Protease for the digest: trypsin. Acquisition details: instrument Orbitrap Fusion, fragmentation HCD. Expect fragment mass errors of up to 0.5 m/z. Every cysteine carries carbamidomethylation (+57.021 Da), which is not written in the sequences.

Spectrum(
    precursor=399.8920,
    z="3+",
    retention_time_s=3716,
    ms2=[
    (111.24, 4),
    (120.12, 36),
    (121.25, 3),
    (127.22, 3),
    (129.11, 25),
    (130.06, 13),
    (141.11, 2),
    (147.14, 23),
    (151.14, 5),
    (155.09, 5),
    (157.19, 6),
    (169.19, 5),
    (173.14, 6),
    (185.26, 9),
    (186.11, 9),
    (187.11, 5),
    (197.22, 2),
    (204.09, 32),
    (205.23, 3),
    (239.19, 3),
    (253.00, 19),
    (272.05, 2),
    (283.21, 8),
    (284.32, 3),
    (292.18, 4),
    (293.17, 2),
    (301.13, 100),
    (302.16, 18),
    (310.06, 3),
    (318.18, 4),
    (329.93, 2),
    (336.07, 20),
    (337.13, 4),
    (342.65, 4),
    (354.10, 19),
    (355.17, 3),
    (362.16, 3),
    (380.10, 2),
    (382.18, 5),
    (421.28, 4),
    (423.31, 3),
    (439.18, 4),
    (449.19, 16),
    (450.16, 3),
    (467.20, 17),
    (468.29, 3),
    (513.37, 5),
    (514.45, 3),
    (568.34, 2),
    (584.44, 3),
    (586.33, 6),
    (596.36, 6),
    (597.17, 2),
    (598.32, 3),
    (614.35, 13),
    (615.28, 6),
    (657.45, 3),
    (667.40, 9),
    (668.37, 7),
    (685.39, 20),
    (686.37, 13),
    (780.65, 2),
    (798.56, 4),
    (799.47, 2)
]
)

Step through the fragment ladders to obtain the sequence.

The neutral mass is 1196.654 Da for the 3+ precursor at m/z 399.8920.

y series, C-terminal end first, starting from the mass of water plus a proton (19.018):
y1 147.14: +128.12 = K/Q
y2 204.09: +56.95 = G
y3 301.13: +97.04 = P
y5 513.37: +212.24 = maybe D + P, or L/I + V; order not shown
y6 584.44: +71.07 = A
MH+ exceeds the last y ion by 613.22, corresponding to a stretch that the mass alone does not identify

Reading the b ions from the N-terminus, with a proton (1.007) as the start:
b2 253.00: +251.99 = maybe D + H; order not shown
b3 354.10: +101.10 = T
b4 467.20: +113.10 = L/I
b5 614.35: +147.15 = F
b6 685.39: +71.04 = A

These steps get as far as [251.99]TLFA[212.24]PG(K/Q), leaving the gaps open. I and L are not distinguished.

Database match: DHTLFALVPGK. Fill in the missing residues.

DH accounts for the 251.99 gap (calc. 252.086).
LV accounts for the 212.24 gap (calc. 212.152).
The whole peptide comes to 1196.655 Da, against 1196.654 measured.

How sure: confident, 99%
Fragment annotation:
  301.13 y3
  120.12 imm F
  204.09 y2
  129.11 y1-H2O
  147.14 y1
  685.39 b6
  336.07 b3-H2O
  354.10 b3
  253.00 b2
  467.20 b4
  449.19 b4-H2O or b8++
  614.35 b5
  283.21 y3-H2O
  615.28 b5 isotope
  513.37 y5
  382.18 y4-H2O
  355.17 b3 isotope
  468.29 b4 isotope
  584.44 y6